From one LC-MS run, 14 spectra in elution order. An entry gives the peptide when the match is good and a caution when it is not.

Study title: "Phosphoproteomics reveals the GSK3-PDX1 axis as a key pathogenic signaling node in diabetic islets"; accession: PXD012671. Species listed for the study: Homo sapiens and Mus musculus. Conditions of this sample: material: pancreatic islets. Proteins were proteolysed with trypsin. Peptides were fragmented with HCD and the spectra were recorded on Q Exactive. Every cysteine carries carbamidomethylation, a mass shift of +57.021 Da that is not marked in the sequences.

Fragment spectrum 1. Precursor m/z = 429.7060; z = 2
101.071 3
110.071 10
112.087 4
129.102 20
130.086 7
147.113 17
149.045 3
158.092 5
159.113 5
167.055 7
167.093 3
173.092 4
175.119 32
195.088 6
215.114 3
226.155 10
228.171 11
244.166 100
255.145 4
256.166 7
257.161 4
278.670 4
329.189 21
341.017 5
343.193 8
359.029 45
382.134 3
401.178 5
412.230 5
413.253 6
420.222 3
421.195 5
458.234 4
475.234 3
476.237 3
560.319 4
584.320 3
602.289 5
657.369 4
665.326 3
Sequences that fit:
1) REDEGPR | fairly confident
Ions assigned: 175.12: y1 | 329.19: y3 | 458.23: y4 | 401.18: b3 | 158.09: y1-NH3 | 255.15: y2-NH3 | 421.20: precursor-NH3++ | 112.09: imm R-NH3

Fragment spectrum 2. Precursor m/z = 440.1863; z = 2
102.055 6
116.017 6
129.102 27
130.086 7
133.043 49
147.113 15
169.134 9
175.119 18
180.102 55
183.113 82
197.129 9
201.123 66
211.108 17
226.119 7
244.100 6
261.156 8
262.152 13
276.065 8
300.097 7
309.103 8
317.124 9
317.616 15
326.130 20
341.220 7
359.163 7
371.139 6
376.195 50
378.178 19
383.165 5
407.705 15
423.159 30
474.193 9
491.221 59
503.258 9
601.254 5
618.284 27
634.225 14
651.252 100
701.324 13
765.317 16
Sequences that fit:
1) EVCDNSR | confident
Ions assigned: 175.12: y1 | 262.15: y2 | 376.20: y3 | 491.22: y4 | 651.25: y5 | 326.13: y5++ | 474.19: y4-NH3 | 634.23: y5-NH3 | 317.12: y5-H2O++ | 317.62: y5-NH3++ | 211.11: b2-H2O | 371.14: b3-H2O | 102.06: a1 | 201.12: a2 | 276.07: int CD | 133.04: imm C(cam)

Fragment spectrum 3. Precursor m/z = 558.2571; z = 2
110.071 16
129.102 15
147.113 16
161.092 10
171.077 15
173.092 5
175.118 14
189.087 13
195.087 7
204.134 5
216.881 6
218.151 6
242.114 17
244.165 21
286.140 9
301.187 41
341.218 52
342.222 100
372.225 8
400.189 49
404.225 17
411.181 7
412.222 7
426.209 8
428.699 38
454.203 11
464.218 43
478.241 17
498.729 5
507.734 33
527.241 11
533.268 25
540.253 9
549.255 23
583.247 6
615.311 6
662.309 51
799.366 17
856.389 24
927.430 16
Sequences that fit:
1) TSAGHEEGATR | confident
Ions assigned: 175.12: y1 | 404.23: y4 | 533.27: y5 | 662.31: y6 | 799.37: y7 | 400.19: y7++ | 856.39: y8 | 428.70: y8++ | 927.43: y9 | 464.22: y9++ | 507.73: y10++ | 189.09: b2 | 454.20: b5 | 583.25: b6 | 498.73: y10-H2O++ | 171.08: b2-H2O | 242.11: b3-H2O | 161.09: a2 | 426.21: a5 | 549.26: precursor-H2O++ | 173.09: int AT | 195.09: int GH | 110.07: imm H

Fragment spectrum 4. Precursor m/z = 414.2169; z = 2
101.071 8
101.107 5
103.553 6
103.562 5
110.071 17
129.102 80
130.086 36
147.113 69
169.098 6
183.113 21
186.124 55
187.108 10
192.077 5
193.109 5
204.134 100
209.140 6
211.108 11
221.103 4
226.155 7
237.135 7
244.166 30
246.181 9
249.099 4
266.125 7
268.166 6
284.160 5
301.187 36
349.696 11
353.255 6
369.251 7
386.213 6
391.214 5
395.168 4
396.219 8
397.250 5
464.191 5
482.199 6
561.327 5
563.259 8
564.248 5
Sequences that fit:
1) HVEESVK | tentative
Ions assigned: 147.11: y1 | 246.18: y2 | 237.14: b2 | 129.10: y1-H2O | 130.09: y1-NH3 | 564.25: b5-H2O | 209.14: a2 | 101.11: imm K | 110.07: imm H

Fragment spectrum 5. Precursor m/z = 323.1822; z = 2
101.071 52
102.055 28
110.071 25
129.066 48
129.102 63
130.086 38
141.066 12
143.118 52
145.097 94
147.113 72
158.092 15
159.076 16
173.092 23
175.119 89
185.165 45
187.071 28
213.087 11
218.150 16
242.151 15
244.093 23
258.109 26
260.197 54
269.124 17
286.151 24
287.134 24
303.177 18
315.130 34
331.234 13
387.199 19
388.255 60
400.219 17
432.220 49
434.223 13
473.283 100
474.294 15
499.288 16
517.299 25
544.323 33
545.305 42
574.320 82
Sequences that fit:
1) AGEGALK | confident
Ions assigned: 147.11: y1 | 260.20: y2 | 331.23: y3 | 388.26: y4 | 517.30: y5 | 574.32: y6 | 129.07: b2 | 258.11: b3 | 315.13: b4 | 129.10: y1-H2O | 130.09: y1-NH3 | 499.29: y5-H2O | 101.07: a2 | 287.13: a4 | 242.15: int GAL | 244.09: int GEG | 102.06: imm E

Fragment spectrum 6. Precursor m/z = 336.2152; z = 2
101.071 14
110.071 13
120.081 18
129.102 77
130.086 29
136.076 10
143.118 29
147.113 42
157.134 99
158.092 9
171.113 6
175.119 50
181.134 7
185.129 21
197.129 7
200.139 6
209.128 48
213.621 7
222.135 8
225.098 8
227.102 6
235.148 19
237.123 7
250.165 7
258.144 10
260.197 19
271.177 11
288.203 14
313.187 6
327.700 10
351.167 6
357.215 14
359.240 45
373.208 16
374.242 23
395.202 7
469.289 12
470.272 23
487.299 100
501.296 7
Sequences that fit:
1) AIGAALR | fairly confident
Ions assigned: 175.12: y1 | 288.20: y2 | 359.24: y3 | 487.30: y5 | 185.13: b2 | 313.19: b4 | 158.09: y1-NH3 | 271.18: y2-NH3 | 470.27: y5-NH3 | 157.13: a2 | 327.70: precursor-NH3++ | 143.12: int IG-CO | 171.11: int IG

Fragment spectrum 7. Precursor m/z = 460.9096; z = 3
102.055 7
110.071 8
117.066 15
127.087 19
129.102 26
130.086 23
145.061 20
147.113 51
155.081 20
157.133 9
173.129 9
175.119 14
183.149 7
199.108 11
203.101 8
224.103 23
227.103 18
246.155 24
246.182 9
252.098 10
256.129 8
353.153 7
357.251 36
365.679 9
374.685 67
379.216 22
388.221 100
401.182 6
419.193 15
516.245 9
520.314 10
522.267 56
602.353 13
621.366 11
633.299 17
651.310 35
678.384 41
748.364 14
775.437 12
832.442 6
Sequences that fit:
1) QHSPVTEGAVEVK | fairly confident
Ions assigned: 147.11: y1 | 246.18: y2 | 602.35: y6 | 832.44: y8 | 129.10: y1-H2O | 130.09: y1-NH3 | 633.30: b6-NH3 | 102.06: imm E | 110.07: imm H

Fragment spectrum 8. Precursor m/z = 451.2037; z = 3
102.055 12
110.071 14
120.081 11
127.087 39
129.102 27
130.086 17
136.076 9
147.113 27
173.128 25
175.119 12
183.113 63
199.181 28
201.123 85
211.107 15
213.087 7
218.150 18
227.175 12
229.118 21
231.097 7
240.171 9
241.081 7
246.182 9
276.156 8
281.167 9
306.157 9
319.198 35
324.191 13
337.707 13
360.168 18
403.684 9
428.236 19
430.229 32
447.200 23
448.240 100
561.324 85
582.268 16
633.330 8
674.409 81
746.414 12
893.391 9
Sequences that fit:
1) EETVSSHFEMR | confident
Ions assigned: 175.12: y1 | 306.16: y2 | 582.27: y4 | 360.17: y5++ | 403.68: y6++ | 893.39: y7 | 447.20: y7++ | 241.08: b2-H2O | 102.06: a1 | 231.10: a2 | 110.07: imm H | 120.08: imm F

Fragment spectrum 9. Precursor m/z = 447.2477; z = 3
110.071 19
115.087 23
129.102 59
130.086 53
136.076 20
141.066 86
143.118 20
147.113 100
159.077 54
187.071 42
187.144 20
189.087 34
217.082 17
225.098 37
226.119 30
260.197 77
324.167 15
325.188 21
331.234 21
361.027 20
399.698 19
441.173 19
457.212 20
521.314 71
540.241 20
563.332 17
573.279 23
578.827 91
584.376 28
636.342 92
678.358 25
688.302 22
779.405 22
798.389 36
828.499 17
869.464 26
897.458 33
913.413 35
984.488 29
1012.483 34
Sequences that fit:
1) SESHVIQDIALK | confident
Ions assigned: 147.11: y1 | 260.20: y2 | 331.23: y3 | 217.08: b2 | 441.17: b4 | 540.24: b5 | 129.10: y1-H2O | 130.09: y1-NH3 | 189.09: a2 | 324.17: int SHV | 110.07: imm H

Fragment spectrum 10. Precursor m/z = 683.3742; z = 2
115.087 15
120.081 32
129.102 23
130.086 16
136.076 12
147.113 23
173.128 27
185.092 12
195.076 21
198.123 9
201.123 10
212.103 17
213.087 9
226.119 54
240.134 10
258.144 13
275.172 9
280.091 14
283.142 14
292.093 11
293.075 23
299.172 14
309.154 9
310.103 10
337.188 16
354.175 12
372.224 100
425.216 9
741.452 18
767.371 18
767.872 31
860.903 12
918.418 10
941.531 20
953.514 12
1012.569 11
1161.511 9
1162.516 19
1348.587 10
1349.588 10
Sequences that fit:
1) AGGPAAAEPLLAAEK | fairly confident
Ions assigned: 147.11: y1 | 741.45: y7 | 941.53: y9 | 1012.57: y10 | 283.14: b4 | 354.18: b5 | 425.22: b6 | 129.10: y1-H2O | 130.09: y1-NH3 | 258.14: y2-H2O

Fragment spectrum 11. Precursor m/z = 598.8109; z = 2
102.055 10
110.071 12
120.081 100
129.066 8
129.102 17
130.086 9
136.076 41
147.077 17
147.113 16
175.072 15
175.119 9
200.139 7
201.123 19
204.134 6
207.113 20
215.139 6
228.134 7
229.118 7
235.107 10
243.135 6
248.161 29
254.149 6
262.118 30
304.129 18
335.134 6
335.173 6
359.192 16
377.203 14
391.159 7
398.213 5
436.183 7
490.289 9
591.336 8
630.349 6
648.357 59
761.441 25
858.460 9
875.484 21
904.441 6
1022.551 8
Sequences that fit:
1) SSFNLGTIETK | confident
Ions assigned: 147.11: y1 | 248.16: y2 | 377.20: y3 | 490.29: y4 | 591.34: y5 | 648.36: y6 | 761.44: y7 | 875.48: y8 | 1022.55: y9 | 175.07: b2 | 436.18: b4 | 129.10: y1-H2O | 130.09: y1-NH3 | 359.19: y3-H2O | 630.35: y6-H2O | 858.46: y8-NH3 | 304.13: b3-H2O | 147.08: a2 | 200.14: int NL-CO | 207.11: int SF-CO | 215.14: int TI | 228.13: int NL | 235.11: int SF | 243.14: int IE | 262.12: int FN | 102.06: imm E | 120.08: imm F

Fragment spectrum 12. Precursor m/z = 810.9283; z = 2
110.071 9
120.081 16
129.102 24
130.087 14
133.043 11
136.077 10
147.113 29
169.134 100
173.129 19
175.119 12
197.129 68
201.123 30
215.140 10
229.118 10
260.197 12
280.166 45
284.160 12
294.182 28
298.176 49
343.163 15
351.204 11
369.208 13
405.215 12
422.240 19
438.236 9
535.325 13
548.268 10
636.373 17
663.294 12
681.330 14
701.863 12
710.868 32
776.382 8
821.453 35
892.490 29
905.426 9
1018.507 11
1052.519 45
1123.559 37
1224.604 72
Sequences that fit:
1) LSPVTACAGQTLQFK | confident
Ions assigned: 147.11: y1 | 294.18: y2 | 422.24: y3 | 535.33: y4 | 636.37: y5 | 821.45: y7 | 892.49: y8 | 1052.52: y9 | 1123.56: y10 | 1224.60: y11 | 710.87: y13++ | 201.12: b2 | 298.18: b3 | 129.10: y1-H2O | 130.09: y1-NH3 | 405.22: y3-NH3 | 438.24: y8-NH3++ | 701.86: y13-H2O++ | 280.17: b3-H2O | 173.13: a2 | 169.13: int PV-CO | 197.13: int PV | 215.14: int TL | 284.16: int SPV | 120.08: imm F | 133.04: imm C(cam)
Likely interfering peptide: LDNLM[Oxidation]LELDGTENK, 2+, precursor 810.89. Ions: 229.12: b2 | 343.16: b3 | 548.27: y5 | 663.29: y6 | 776.38: y7 | 905.43: y8 | 1018.51: y9

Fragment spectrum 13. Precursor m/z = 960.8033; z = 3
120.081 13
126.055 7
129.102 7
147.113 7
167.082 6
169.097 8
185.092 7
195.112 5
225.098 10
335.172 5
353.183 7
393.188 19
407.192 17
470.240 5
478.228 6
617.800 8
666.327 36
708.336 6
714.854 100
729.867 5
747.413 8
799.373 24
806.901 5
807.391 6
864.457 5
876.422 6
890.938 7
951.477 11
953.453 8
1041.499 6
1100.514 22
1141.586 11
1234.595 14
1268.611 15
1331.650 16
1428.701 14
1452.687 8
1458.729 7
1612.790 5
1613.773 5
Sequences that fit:
1) HSPAPPPDPGFPAPSPPPADSPSEGFSLK | fairly confident
Ions assigned: 147.11: y1 | 951.48: y9 | 1234.60: y12 | 617.80: y12++ | 1331.65: y13 | 666.33: y13++ | 1428.70: y14 | 714.85: y14++ | 1612.79: y16 | 806.90: y16++ | 890.94: y18++ | 225.10: b2 | 393.19: b4 | 799.37: b8 | 953.45: b10 | 1100.51: b11 | 1268.61: b13 | 1452.69: b15 | 129.10: y1-H2O | 167.08: int SP-H2O | 169.10: int PA | 185.09: int SP | 195.11: int PP | 353.18: int SPAP | 407.19: int PPPD | 470.24: int PGFPA | 478.23: int PPPAD | 120.08: imm F

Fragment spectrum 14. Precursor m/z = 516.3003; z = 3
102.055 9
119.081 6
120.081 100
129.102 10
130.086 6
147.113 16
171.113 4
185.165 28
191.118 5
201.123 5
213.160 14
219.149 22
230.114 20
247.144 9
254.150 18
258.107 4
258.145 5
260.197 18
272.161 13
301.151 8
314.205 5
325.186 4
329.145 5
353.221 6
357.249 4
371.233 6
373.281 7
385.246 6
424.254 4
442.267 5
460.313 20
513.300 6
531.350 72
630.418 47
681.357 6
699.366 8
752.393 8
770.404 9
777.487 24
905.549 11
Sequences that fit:
1) EKALAFEQLLKEK | fairly confident
Ions assigned: 147.11: y1 | 630.42: y5 | 258.15: b2 | 442.27: b4 | 513.30: b5 | 129.10: y1-H2O | 130.09: y1-NH3 | 371.23: y6-NH3++ | 424.25: b4-H2O | 102.06: a1 | 120.08: imm F